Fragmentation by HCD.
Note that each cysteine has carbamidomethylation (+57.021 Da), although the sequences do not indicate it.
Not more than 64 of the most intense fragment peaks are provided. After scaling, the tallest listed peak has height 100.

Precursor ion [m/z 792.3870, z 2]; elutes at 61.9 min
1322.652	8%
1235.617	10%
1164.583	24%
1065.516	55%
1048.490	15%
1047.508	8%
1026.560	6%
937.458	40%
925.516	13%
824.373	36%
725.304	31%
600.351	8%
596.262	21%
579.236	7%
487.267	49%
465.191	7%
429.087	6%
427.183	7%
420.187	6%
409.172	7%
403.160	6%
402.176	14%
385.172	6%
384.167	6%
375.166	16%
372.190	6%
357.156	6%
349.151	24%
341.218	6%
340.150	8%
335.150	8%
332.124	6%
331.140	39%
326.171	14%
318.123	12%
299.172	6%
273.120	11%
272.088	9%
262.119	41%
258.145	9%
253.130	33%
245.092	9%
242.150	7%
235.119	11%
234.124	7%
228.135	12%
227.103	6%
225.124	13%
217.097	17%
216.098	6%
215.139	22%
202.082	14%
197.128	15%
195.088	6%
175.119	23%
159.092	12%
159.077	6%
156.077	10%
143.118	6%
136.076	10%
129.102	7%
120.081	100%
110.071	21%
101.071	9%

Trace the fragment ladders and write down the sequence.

The precursor sits at m/z 792.3870 with charge 2+, so the neutral mass is 1582.759 Da.

With water plus a proton (19.018) as the starting point, the y ladder from the C-terminus reads:
y1 175.119: +156.101 = R
y2 335.150: +160.031 = C(+57.02)
y4 596.262: +261.112 = tentatively F + N, order unknown
y5 725.304: +129.042 = E
y6 824.373: +99.069 = V
y7 937.458: +113.085 = L/I
y8 1065.516: +128.058 = Q
y9 1164.583: +99.067 = V
y10 1235.617: +71.034 = A
y11 1322.652: +87.035 = S
From the last y ion up to MH+: 261.11 = tentatively F + N, order unknown

Reading the b ions from the N-terminus, with a proton (1.007) as the start:
b2 262.119: +261.112 = tentatively F + N, order unknown
b3 349.151: +87.032 = S
b4 420.187: +71.036 = A

Reading, N- to C-terminus: [gap 261.112]SAVQLVE[gap 261.112]CR (unresolved stretches are given as masses). Read L as L or I.

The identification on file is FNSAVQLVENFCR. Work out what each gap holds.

The gap of 261.112 is FN, calculated 261.111.
The gap of 261.112 is NF, calculated 261.111.
Whole peptide: calculated 1582.756 Da, measured 1582.759.

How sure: 99%
Annotation: 101.071 -> imm(Q), 120.081 -> imm(F), 159.077 -> int SA, 175.119 -> y1, 202.082 -> int NS, 228.135 -> int VQ, 234.124 -> a2, 242.150 -> int QL, 245.092 -> b2-NH3, 258.145 -> int SAV, 262.119 -> b2, 273.120 -> int NSA, 299.172 -> int AVQ, 318.123 -> y2-NH3, 331.140 -> b3-H2O, 332.124 -> b3-NH3, 335.150 -> y2, 341.218 -> int VQL, 349.151 -> b3, 372.190 -> int NSAV, 402.176 -> b4-H2O, 403.160 -> b4-NH3, 420.187 -> b4, 465.191 -> y3-NH3, 579.236 -> y4-NH3, 596.262 -> y4, 725.304 -> y5, 824.373 -> y6, 937.458 -> y7, 1047.508 -> y8-H2O, 1048.490 -> y8-NH3, 1065.516 -> y8, 1164.583 -> y9, 1235.617 -> y10, 1322.652 -> y11